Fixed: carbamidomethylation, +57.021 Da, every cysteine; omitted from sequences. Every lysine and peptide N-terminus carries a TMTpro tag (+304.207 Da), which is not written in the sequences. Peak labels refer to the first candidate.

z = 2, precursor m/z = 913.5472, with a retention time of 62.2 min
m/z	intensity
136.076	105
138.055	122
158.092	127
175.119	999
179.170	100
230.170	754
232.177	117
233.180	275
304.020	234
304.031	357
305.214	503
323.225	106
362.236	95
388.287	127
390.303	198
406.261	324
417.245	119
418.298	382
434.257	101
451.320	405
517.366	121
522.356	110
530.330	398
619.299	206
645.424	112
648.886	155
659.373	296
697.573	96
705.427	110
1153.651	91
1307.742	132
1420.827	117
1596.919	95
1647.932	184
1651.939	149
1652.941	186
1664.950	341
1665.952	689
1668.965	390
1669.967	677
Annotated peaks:
| m/z | ion |
|---|---|
| 175.119 | y1 +R |
| 417.245 | y3 +LE |
| 530.330 | y4 +I |
| 659.373 | y5 +E |
| 1307.742 | y8 +SKE |
| 1420.827 | y9 +I |
| 406.261 | b1 +T |
| 648.886 | b6^2 |
| 705.427 | b7^2 +I |
| 158.092 | y1-NH3 |
| 305.214 | whole tag |
Call: TISKEEILER (prob. 0.99)
PTMs: only the fixed ones
Monoisotopic mass: 1825.0806 Da
Matched intensity: 32%
Cleavages seen: 6 of 9
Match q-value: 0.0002
Order not shown by the fragments: S3-E5, L8-E9

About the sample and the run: Sample: Rattus norvegicus. Recorded for this sample: strain: Wistar (RjHan:WI), male; material: liver; fraction: 2. The peptides come from proteins digested with trypsin. Measured on Q Exactive HF (HCD).